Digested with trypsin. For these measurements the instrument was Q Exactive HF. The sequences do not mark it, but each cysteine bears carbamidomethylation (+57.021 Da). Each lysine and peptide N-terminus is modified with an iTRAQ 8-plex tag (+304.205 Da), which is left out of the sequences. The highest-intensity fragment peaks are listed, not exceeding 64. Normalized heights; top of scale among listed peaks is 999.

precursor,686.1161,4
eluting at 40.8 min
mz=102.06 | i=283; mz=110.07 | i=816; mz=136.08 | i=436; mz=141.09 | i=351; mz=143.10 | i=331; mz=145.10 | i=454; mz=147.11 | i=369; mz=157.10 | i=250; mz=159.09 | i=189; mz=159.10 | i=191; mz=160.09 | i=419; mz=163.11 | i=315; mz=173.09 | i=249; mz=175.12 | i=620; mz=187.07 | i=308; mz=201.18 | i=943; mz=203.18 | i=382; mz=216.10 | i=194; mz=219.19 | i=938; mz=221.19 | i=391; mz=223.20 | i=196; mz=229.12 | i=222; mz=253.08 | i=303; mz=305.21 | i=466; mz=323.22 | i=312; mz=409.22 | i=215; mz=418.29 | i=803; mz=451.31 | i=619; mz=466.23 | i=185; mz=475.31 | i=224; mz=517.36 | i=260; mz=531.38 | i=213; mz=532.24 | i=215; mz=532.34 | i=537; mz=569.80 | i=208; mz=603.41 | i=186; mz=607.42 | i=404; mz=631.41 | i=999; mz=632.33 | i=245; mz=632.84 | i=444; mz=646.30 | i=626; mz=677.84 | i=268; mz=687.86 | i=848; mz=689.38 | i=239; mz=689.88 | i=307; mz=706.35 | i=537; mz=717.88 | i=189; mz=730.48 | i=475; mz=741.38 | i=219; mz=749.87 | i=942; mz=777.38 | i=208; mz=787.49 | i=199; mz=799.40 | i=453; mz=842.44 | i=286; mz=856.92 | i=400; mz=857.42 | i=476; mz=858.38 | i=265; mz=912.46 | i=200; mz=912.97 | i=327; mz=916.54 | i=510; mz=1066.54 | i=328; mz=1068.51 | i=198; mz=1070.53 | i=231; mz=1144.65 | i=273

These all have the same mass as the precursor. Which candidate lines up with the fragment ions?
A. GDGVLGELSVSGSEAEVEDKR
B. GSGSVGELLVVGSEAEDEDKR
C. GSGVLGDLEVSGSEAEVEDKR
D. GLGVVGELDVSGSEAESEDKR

Best fit: D

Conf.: 99%
Interpreted peaks: imm E 102.06; y1 175.12; b2 475.31; b3 532.34; y7^2+ 569.80; a4 603.41; y2 607.42; b4 631.41; y9^2+ 677.84; y10^2+ 706.35; b5 730.48; y11^2+ 749.87; b6 787.49; y12^2+ 799.40; y13^2+ 856.92; y13^2+ isotope 857.42; b7 916.54; b9 1144.65